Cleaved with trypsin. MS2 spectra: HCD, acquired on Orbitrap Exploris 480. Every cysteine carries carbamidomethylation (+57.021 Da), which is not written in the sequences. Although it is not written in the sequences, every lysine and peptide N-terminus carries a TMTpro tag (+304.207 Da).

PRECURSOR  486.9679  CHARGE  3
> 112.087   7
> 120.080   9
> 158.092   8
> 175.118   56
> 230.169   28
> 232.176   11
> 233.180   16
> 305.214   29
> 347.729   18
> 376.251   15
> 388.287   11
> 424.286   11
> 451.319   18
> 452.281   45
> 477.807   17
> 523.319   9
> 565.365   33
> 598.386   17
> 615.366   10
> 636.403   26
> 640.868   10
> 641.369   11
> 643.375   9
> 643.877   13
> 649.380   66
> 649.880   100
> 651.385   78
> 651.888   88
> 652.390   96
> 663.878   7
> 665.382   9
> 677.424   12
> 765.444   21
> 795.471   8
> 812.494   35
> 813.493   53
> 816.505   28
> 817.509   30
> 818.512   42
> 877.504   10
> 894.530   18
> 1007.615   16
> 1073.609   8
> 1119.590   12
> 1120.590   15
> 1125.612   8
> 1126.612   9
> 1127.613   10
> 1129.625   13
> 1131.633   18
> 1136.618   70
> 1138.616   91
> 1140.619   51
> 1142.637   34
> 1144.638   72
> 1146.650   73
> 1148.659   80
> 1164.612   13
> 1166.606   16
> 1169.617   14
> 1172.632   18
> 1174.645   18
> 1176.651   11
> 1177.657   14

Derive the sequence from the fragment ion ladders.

The precursor is at m/z 486.9679, its charge is 3+, and its neutral mass is 1457.882 Da.

Reading from the C-terminal end, the y series starts at water plus a proton (19.018):
y1 175.118: +156.100 = R
y(n) 894.530: +719.412 = residues left unassigned
y(n) 1007.615: +113.085 = L/I
How far from the last y ion to MH+? 451.27 = F with the terminal +304.21

b series (read from the N-terminus; start 1.007, a proton):
b1 452.281: +451.274 = F with the terminal +304.21
b2 565.365: +113.084 = L/I
b3 636.403: +71.038 = A
b4 765.444: +129.041 = E
Between the last b ion and the whole peptide (MH+ - H2O): 675.43 = residues left unassigned

Across the two ladders, b 765.444 to the complement of y 175.118: 519.33 = perhaps K(+304.21) + S (order unknown)

Combined: FLAE(519.33 Da)R. These steps give only the mass of each gap. L stands for leucine or isoleucine, which have the same mass.

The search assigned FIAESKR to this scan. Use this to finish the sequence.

SK[TMTpro] accounts for the 519.33 gap (calc. 519.334).
The whole peptide comes to 1457.885 Da, against 1457.882 measured.

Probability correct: 98%
Peak assignments:
ion	m/z
immonium R-NH3	112.087
immonium F	120.080
y1-NH3	158.092
y1	175.118
intact tag	305.214
y3^2	347.729
a1	424.286
b1	452.281
b2	565.365
b3	636.403
y3-NH3	677.424
b4	765.444
y5-NH3	877.504
y5	894.530
y6	1007.615